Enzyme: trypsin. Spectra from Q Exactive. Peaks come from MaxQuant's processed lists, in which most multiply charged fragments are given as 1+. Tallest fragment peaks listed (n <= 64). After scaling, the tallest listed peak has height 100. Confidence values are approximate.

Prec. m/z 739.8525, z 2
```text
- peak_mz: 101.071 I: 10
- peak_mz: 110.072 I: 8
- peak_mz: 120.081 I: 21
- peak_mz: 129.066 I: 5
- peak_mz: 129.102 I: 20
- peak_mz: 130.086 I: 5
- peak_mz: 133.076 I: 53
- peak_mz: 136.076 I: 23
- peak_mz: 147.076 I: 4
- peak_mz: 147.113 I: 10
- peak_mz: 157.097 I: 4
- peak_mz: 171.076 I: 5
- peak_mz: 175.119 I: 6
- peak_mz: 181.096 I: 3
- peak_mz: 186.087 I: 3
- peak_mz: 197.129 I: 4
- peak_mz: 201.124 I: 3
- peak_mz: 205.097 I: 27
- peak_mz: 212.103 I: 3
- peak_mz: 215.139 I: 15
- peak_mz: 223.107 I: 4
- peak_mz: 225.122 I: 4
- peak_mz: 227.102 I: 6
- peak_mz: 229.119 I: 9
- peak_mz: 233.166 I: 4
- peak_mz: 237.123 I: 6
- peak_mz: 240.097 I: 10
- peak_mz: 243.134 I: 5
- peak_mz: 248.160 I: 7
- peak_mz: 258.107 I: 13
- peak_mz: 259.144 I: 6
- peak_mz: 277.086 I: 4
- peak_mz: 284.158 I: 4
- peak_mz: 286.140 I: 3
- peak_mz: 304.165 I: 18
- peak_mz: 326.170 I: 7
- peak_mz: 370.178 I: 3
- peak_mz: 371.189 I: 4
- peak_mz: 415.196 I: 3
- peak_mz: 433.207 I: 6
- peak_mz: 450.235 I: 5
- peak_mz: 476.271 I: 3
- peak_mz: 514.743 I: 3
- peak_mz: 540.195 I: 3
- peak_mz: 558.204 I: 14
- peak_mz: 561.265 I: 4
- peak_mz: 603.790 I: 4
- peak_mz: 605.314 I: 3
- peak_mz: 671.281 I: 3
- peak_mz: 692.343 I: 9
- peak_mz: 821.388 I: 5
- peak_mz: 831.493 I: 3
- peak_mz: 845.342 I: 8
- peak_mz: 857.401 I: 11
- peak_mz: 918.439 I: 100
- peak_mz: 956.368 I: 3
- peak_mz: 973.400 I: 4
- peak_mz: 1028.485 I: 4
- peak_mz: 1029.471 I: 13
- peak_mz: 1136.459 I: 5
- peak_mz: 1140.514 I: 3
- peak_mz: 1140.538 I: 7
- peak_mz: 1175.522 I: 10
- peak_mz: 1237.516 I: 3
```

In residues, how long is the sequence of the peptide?
It has 13 residues.

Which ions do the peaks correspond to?
m/z 101.071: immonium Q
m/z 120.081: immonium F
m/z 129.102: y1-H2O
m/z 130.086: y1-NH3
m/z 147.113: y1
m/z 157.097: int GV
m/z 197.129: int IT-H2O
m/z 201.124: int VE-CO
m/z 205.097: b2
m/z 215.139: int IT
m/z 227.102: int PE
m/z 229.119: int VE
m/z 240.097: int EQ-H2O
m/z 248.160: y2
m/z 258.107: int EQ
m/z 286.140: int GVE
m/z 304.165: b3
m/z 415.196: b4-H2O
m/z 433.207: b4
m/z 476.271: y4
m/z 514.743: y9-H2O++
m/z 558.204: int PESED
m/z 561.265: b5
m/z 605.314: y5
m/z 692.343: y6
m/z 821.388: y7
m/z 918.439: y8
m/z 1028.485: y9-H2O
m/z 1029.471: y9-NH3

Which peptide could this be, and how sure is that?
FGVEQPESEDITK [very high]

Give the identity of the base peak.
It is y8 at m/z 918.439: the last 8 residues (PESEDITK), charge 1+.